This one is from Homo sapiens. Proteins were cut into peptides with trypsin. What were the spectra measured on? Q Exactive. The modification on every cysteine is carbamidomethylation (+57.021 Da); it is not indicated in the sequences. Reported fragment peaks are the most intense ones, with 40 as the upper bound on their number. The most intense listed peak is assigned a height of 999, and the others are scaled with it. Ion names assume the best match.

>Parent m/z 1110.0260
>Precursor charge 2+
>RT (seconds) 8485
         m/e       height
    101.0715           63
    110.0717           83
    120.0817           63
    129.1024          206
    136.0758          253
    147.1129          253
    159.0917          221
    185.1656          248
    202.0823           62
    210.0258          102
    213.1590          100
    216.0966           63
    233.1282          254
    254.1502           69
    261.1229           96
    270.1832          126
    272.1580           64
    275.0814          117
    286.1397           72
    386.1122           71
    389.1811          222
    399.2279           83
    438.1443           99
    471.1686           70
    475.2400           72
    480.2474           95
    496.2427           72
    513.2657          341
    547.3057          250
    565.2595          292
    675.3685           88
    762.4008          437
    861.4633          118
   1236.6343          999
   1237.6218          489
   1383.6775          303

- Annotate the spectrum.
  147.1129 y1, 547.3057 y5, 675.3685 y6, 762.4008 y7, 861.4633 y8, 1236.6343 y11, 1383.6775 y12, 270.1832 b3, 399.2279 b4, 513.2657 b5, 129.1024 y1-H2O, 496.2427 b5-NH3, 216.0966 SQ internal, 275.0814 NC internal, 286.1397 GVE internal, 438.1443 NCY internal, 471.1686 CYF internal, 475.2400 PMFV internal, 101.0715 imm(Q), 120.0817 imm(F), 136.0758 imm(Y)

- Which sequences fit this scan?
  LGVENCYFPMFVSQSALEK - confident, 99%

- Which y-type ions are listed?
  y1, y5, y6, y7, y8, y11 and y12.

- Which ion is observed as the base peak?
  The m/z 1236.6343 peak is y11, meaning the last 11 residues (PMFVSQSALEK), charge 1+.